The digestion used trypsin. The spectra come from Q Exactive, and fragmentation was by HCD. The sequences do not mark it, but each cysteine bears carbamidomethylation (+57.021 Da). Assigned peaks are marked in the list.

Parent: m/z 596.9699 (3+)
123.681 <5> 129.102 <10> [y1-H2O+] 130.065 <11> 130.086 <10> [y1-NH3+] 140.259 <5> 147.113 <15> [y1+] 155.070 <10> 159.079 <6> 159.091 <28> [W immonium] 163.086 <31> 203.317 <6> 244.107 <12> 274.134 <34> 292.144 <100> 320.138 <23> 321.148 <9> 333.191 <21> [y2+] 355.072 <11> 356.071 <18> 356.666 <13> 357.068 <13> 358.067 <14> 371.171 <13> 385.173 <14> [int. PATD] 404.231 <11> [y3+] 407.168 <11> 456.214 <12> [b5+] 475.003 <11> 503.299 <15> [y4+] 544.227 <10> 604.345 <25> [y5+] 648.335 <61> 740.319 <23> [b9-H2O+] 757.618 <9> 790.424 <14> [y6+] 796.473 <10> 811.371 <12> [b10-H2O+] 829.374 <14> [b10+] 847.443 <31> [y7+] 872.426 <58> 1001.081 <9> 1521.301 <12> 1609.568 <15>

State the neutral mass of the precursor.
1787.888 Da = 3 × (m/z − 1.00728).

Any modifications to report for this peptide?
No, there is none to report.

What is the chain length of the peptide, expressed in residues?
18 residues in total.

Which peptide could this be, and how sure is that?
APATDGSGTALGWTVAWK, probability 0.99

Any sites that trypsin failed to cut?
The peptide contains none.